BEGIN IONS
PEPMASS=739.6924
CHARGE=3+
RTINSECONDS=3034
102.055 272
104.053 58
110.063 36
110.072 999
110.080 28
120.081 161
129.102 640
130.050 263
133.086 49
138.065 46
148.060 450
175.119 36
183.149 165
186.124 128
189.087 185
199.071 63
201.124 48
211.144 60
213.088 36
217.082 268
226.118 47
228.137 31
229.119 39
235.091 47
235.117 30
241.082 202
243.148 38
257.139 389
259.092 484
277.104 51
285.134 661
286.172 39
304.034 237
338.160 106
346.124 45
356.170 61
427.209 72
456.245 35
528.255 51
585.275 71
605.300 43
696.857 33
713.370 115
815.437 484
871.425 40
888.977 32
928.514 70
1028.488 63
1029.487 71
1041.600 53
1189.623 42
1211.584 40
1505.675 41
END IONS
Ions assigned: 148.060 y1+ | 277.104 y2+ | 285.134 b2+ | 356.170 b3+ | 427.209 b4+ | 528.255 b5+ | 585.275 b6+ | 713.370 b7+ | 130.050 y1-H2O+ | 259.092 y2-H2O+ | 346.124 y3-H2O+ | 338.160 b3-H2O+ | 257.139 a2+ | 183.149 int PL-CO | 186.124 int GK | 189.087 int SE-CO | 199.071 int SE-H2O | 201.124 int LS | 211.144 int PL | 217.082 int SE | 229.119 int ID | 102.055 imm. E | 104.053 imm. M | 110.072 imm. H | 120.081 imm. F
Potential peptides: {"HFAATGKPLFSSHMIDLSEE": "highly likely"}
Modified residues: none
Monoisotopic mass: 2216.0572 Da
Share of listed intensity explained: 67%
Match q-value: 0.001
Protein match: Fructose-bisphosphate aldolase class 2 (fbaA, P0AB72)
Neutral mass: 2216.055 Da
Specificity: one end was not made by the enzyme
Order not shown by the fragments: H1-F2, P8-S18

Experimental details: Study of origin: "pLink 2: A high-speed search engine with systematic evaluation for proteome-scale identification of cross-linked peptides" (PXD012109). In terms of species, the sample is from Escherichia coli. The sample: material: periplasmic proteins; medium: M9 medium; mixed: unlabeled and 15N-labeled cells; fraction: 7. Proteolysis was carried out with trypsin. The spectra come from Q Exactive, and fragmentation was by HCD.